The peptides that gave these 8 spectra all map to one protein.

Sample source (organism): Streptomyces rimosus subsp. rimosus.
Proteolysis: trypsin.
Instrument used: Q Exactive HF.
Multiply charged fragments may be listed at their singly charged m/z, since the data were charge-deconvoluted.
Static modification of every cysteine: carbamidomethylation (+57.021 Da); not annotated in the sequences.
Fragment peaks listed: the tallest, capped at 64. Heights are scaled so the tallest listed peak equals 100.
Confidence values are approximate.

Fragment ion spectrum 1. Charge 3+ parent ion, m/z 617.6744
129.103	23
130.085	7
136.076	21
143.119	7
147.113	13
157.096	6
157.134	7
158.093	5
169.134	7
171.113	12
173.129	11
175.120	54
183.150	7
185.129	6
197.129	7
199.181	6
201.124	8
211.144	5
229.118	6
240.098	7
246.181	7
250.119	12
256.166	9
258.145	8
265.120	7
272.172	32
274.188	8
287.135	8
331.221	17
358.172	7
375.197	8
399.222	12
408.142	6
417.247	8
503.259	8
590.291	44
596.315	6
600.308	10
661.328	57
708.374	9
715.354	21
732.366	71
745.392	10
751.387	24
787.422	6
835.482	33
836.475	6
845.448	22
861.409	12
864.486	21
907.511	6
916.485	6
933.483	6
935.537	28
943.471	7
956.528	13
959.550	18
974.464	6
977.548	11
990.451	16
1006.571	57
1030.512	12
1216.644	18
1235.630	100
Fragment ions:
| m/z | ion |
|---|---|
| 129.103 | a2 |
| 143.119 | int(GL-28) |
| 157.096 | b2 |
| 157.134 | int(LA-28) |
| 158.093 | y1-17 |
| 171.113 | int(GL) |
| 173.129 | int(VT-28) |
| 175.120 | y1 |
| 185.129 | int(LA) |
| 201.124 | int(VT) |
| 256.166 | b3 |
| 287.135 | y2-17 |
| 358.172 | y3-17 |
| 375.197 | y3 |
| 503.259 | y4 |
| 590.291 | y5 |
| 661.328 | y6 |
| 732.366 | y7 |
| 845.448 | y8 |
| 916.485 | y9 |
| 935.537 | b10 |
| 1006.571 | b11 |
Likeliest peptide: GVVVTHTGLAALAASQAER
Confidence in the match: confident
Also possible: none

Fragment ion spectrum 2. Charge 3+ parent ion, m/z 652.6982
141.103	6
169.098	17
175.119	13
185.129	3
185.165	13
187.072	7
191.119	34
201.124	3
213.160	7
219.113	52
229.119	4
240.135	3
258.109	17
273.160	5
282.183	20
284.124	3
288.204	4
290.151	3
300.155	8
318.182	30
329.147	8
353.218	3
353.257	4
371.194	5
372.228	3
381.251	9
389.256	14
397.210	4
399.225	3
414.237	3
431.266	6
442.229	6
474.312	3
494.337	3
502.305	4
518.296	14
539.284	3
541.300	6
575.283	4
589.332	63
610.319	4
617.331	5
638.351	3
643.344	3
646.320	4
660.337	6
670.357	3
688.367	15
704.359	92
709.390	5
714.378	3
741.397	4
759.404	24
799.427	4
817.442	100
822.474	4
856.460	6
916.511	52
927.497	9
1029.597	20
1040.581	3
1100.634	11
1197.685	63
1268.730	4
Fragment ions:
| m/z | ion |
|---|---|
| 141.103 | int(AP-28) |
| 169.098 | int(AP) |
| 175.119 | y1 |
| 185.129 | int(LA) |
| 185.165 | int(VL-28) |
| 187.072 | int(AD) |
| 191.119 | a2 |
| 201.124 | int(LD-28) |
| 213.160 | int(VL) |
| 219.113 | b2 |
| 229.119 | int(LD) |
| 240.135 | int(AAP) |
| 258.109 | int(ADA) |
| 282.183 | int(PAL) |
| 288.204 | y2 |
| 300.155 | int(LAD) |
| 318.182 | b3 |
| 329.147 | int(ADAA) |
| 353.218 | int(APAL) |
| 371.194 | int(LADA) |
| 372.228 | y3-17 |
| 381.251 | int(PALV) |
| 389.256 | y3 |
| 399.225 | int(VLAD) |
| 431.266 | b4 |
| 474.312 | a5 |
| 494.337 | int(PALVL) |
| 502.305 | b5 |
| 518.296 | y4 |
| 589.332 | y5 |
| 617.331 | b6 |
| 670.357 | b7-18 |
| 688.367 | b7 |
| 704.359 | y6 |
| 741.397 | b8-18 |
| 759.404 | b8 |
| 799.427 | y7-18 |
| 817.442 | y7 |
| 856.460 | b9 |
| 916.511 | y8 |
| 927.497 | b10 |
| 1029.597 | y9 |
| 1040.581 | b11 |
| 1100.634 | y10 |
| 1197.685 | y11 |
| 1268.730 | y12 |
Likeliest peptide: AFVLADAAPALVLDAETLR
Confidence in the match: confident
Also possible: none

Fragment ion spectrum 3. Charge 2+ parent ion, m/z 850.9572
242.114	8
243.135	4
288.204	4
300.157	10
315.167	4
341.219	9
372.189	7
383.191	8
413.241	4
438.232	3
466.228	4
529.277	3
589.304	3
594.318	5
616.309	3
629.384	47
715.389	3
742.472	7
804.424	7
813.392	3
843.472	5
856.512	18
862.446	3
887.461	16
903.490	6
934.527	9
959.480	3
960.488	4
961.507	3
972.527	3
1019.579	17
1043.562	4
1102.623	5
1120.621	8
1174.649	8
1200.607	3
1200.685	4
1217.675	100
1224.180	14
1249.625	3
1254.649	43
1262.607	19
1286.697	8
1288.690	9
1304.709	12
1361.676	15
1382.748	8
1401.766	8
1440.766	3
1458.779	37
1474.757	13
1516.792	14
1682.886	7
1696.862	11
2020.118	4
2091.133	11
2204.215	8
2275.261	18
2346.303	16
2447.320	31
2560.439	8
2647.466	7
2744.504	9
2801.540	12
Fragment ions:
| m/z | ion |
|---|---|
| 242.114 | int(GPS) |
| 243.135 | b2 |
| 288.204 | y2 |
| 300.157 | b3 |
| 466.228 | b5-18 |
| 589.304 | int(PTYNI) |
| 629.384 | y5 |
| 742.472 | y6 |
| 856.512 | y7 |
| 1019.579 | y8 |
| 1102.623 | y9-18 |
| 1120.621 | y9 |
| 1217.675 | y10 |
| 1286.697 | y11-18 |
| 1304.709 | y11 |
| 1401.766 | y12 |
| 1440.766 | y13-18 |
| 1458.779 | y13 |
Likeliest peptide: LEGPSPTYNIPLMLR
Confidence in the match: confident
Also possible: none

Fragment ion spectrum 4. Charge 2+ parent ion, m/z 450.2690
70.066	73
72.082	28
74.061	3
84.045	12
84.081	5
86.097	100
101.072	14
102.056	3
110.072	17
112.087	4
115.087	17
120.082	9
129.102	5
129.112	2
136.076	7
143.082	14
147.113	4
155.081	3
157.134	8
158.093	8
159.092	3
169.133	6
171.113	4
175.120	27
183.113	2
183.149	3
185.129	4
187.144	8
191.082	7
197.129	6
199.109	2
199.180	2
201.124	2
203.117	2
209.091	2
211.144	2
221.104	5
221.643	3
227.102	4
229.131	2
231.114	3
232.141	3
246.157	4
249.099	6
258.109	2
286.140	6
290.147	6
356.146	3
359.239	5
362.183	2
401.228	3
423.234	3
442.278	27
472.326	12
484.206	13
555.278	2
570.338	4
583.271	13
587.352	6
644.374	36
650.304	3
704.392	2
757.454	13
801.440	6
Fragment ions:
| m/z | ion |
|---|---|
| 86.097 | imm. L/I |
| 112.087 | imm. R-17 |
| 115.087 | a2 |
| 129.112 | imm. R |
| 143.082 | b2 |
| 158.093 | y1-17 |
| 175.120 | y1 |
| 229.131 | y2-17 |
| 246.157 | y2 |
| 286.140 | int(LGD) |
| 359.239 | y3 |
| 472.326 | y4 |
| 587.352 | y5 |
| 644.374 | y6 |
| 757.454 | y7 |
Likeliest peptide: AALGDLLAR
Confidence in the match: confident
Also possible: none

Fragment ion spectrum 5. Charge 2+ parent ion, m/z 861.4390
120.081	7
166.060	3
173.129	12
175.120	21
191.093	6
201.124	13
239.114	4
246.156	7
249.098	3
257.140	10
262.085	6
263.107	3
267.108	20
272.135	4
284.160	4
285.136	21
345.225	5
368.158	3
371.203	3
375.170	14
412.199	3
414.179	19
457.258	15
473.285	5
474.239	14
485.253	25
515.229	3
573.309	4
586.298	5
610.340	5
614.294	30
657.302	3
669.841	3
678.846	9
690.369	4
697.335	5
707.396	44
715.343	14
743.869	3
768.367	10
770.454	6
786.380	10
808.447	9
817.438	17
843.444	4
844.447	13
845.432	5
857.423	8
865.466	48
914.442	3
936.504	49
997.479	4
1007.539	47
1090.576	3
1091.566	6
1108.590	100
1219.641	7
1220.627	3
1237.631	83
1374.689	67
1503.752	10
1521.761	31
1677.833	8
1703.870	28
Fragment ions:
| m/z | ion |
|---|---|
| 120.081 | imm. F |
| 173.129 | a2 |
| 175.120 | y1 |
| 201.124 | b2 |
| 239.114 | int(HE-28) |
| 246.156 | y2 |
| 249.098 | int(HE-18) |
| 257.140 | int(FH-28) |
| 267.108 | int(HE) |
| 285.136 | int(FH) |
| 345.225 | y3 |
| 368.158 | int(HET) |
| 414.179 | int(FHE) |
| 457.258 | a4 |
| 473.285 | y4 |
| 485.253 | b4 |
| 515.229 | int(FHET) |
| 586.298 | a5 |
| 610.340 | y5 |
| 614.294 | b5 |
| 678.846 | y13-18^2 |
| 690.369 | y6-17 |
| 697.335 | b6-18 |
| 707.396 | y6 |
| 715.343 | b6 |
| 768.367 | b7-18 |
| 786.380 | b7 |
| 808.447 | y7 |
| 857.423 | b8 |
| 865.466 | y8 |
| 914.442 | b9 |
| 936.504 | y9 |
| 997.479 | b10-18 |
| 1007.539 | y10 |
| 1090.576 | y11-18 |
| 1091.566 | y11-17 |
| 1108.590 | y11 |
| 1237.631 | y12 |
| 1374.689 | y13 |
| 1503.752 | y14-18 |
| 1521.761 | y14 |
Likeliest peptide: TVFHETAAGTPHQVAR
Confidence in the match: confident
Also possible: none

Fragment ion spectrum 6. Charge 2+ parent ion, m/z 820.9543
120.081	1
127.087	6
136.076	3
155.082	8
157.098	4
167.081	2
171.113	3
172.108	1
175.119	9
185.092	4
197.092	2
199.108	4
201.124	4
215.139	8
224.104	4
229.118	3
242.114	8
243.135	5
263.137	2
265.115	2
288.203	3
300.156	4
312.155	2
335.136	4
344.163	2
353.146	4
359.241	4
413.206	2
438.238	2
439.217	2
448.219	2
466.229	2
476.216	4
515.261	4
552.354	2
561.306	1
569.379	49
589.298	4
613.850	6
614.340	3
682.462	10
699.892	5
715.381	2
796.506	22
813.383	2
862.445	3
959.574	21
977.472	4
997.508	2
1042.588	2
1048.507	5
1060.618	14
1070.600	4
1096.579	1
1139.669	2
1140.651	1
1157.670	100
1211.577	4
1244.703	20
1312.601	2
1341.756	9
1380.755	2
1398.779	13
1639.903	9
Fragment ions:
| m/z | ion |
|---|---|
| 127.087 | int(GP-28) |
| 136.076 | imm. Y |
| 155.082 | int(GP) |
| 157.098 | int(PS-28) |
| 167.081 | int(PS-18) |
| 171.113 | int(PT-28) |
| 175.119 | y1 |
| 185.092 | int(PS) |
| 199.108 | int(PT) |
| 215.139 | a2 |
| 224.104 | int(GPS-18) |
| 242.114 | int(GPS) |
| 243.135 | b2 |
| 288.203 | y2 |
| 300.156 | b3 |
| 359.241 | y3 |
| 466.229 | b5-18 |
| 476.216 | int(PTYN) |
| 552.354 | y5-17 |
| 569.379 | y5 |
| 589.298 | int(PTYNI) |
| 613.850 | y11-18^2 |
| 614.340 | y11-17^2 |
| 682.462 | y6 |
| 699.892 | y13^2 |
| 796.506 | y7 |
| 959.574 | y8 |
| 1060.618 | y9 |
| 1139.669 | y10-18 |
| 1140.651 | y10-17 |
| 1157.670 | y10 |
| 1244.703 | y11 |
| 1341.756 | y12 |
| 1380.755 | y13-18 |
| 1398.779 | y13 |
Likeliest peptide: LEGPSPTYNIPLALR
Confidence in the match: confident
Also possible: none

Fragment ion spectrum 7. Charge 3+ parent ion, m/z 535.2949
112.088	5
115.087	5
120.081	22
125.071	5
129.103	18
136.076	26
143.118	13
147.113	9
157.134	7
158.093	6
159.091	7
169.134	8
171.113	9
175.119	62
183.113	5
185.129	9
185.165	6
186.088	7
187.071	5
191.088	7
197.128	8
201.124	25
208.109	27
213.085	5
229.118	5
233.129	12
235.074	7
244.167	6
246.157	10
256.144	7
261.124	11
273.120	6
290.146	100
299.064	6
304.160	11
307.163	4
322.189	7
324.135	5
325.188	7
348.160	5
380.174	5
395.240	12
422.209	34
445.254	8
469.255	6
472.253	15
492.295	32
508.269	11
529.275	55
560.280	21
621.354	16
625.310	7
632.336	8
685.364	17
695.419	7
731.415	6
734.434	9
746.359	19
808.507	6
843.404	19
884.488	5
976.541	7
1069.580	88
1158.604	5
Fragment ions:
| m/z | ion |
|---|---|
| 112.088 | imm. R-17 |
| 157.134 | a2 |
| 158.093 | y1-17 |
| 159.091 | imm. W |
| 175.119 | y1 |
| 185.129 | b2 |
| 246.157 | y2 |
| 322.189 | b3 |
| 472.253 | y4 |
| 508.269 | b4 |
| 529.275 | y5 |
| 621.354 | b5 |
| 685.364 | y7 |
| 734.434 | b6 |
| 976.541 | b9 |
Likeliest peptide: LAHWLIGQGVGPEAR
Confidence in the match: confident
Also possible: none

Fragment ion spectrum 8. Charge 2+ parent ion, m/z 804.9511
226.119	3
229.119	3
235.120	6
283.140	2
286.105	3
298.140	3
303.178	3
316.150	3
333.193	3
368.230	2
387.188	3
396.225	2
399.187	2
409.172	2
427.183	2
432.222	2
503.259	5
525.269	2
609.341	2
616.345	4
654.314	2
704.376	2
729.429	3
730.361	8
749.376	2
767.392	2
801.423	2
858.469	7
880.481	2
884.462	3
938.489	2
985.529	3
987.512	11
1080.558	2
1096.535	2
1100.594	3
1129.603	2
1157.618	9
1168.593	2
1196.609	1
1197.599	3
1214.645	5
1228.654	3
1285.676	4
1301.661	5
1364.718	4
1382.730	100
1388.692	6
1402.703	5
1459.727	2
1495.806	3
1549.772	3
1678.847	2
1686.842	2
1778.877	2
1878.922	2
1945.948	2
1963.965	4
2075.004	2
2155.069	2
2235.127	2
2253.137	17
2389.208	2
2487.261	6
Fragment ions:
| m/z | ion |
|---|---|
| 226.119 | int(PGA) |
| 283.140 | int(PGAG) |
| 303.178 | y2 |
| 396.225 | int(PGAGL) |
| 432.222 | y3 |
| 503.259 | y4 |
| 525.269 | int(PGAGLE) |
| 616.345 | y5 |
| 729.429 | y6 |
| 858.469 | y7 |
| 880.481 | b9 |
| 987.512 | y8 |
| 1100.594 | y9 |
| 1157.618 | y10 |
| 1228.654 | y11 |
| 1285.676 | y12 |
| 1364.718 | y13-18 |
| 1382.730 | y13 |
| 1495.806 | y14 |
Likeliest peptide: LLPGAGLEELLAEQR
Confidence in the match: confident
Also possible: none

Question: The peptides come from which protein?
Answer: Tyrocidine synthase 3 (tycC3, A0ABY3YY77).